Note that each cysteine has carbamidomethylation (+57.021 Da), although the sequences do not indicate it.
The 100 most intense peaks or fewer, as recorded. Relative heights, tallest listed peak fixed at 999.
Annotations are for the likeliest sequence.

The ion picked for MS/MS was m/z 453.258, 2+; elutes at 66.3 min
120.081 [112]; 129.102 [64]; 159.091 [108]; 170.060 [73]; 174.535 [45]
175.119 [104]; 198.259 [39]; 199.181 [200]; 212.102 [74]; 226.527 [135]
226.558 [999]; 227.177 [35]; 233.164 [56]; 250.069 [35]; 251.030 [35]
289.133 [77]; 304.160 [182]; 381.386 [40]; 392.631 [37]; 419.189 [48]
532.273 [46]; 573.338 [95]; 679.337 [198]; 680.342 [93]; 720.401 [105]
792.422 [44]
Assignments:
ion	m/z
y1 +R	175.119
y2 +E	304.160
y3 +D	419.189
y4 +L	532.273
y5 +F	679.337
y6 +L	792.422
b2 +LL	227.177
a2	199.181
immonium F	120.081
y5 M+1	680.342
Possible identities:
1. LLFLDER [0.99]
PTMs: none | Molecular formula: C42H68N10O12 | Matched intensity: 35% | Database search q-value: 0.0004 | Protein match: Myosin 5 (FOMPIDRAFT_100965, S8DW45) | Residues: 39-45 | Order taken from the database: none

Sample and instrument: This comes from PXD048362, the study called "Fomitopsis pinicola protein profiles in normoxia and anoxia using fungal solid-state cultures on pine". The biological source of the sample is Fomitopsis pinicola. Shotgun proteomics compared the brown-rot fungus Fomitopsis pinicola grown in solid-state culture on pine wood under normoxia (air) and anoxia (nitrogen). The aim was to characterise the molecular changes, including wood-degrading enzymes, induced by each atmosphere. Cleavage enzyme: trypsin. Recorded on Orbitrap Exploris 480.